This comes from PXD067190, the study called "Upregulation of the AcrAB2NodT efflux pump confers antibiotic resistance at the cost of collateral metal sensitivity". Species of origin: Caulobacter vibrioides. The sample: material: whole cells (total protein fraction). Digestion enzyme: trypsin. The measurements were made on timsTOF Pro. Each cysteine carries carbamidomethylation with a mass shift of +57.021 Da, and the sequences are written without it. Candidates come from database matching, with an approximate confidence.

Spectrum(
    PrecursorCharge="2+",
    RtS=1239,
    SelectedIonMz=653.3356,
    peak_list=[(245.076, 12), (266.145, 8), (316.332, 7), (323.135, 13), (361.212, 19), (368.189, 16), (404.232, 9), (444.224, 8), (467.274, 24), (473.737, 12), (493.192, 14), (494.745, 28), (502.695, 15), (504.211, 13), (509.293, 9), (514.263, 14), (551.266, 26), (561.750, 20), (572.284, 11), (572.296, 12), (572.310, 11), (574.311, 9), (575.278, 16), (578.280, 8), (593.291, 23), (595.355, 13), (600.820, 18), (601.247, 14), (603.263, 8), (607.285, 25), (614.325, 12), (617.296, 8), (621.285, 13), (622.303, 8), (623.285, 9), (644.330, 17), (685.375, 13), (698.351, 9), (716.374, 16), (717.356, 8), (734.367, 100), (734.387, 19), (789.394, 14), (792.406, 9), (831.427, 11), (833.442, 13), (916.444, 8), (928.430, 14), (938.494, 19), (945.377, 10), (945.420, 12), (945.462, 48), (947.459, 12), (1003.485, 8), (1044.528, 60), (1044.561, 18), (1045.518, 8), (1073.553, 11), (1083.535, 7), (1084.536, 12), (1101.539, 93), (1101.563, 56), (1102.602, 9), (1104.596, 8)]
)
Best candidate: KYDDVLPNVGVS - 99%
Modified residues: none
Precursor error: -3.5 ppm
Bonds covered: 7 of 11
Taxon: Caulobacter vibrioides
Peptide ends: one end was not made by the enzyme
Residues whose order the peaks leave open: K1-V5
Peak assignments: y4 361.212, internal YDDV 493.192, b4-18 504.211, b9-17^2 514.263, y6 572.310, a5 593.291, b11^2 600.820, b5 621.285, parent-18^2 644.330, y7 685.375, b6-18 716.374, b6-17 717.356, b6 734.367, b7 831.427, b8-17 928.430, b8 945.462, b9 1044.528, b10-18 1083.535, b10-17 1084.536, b10 1101.563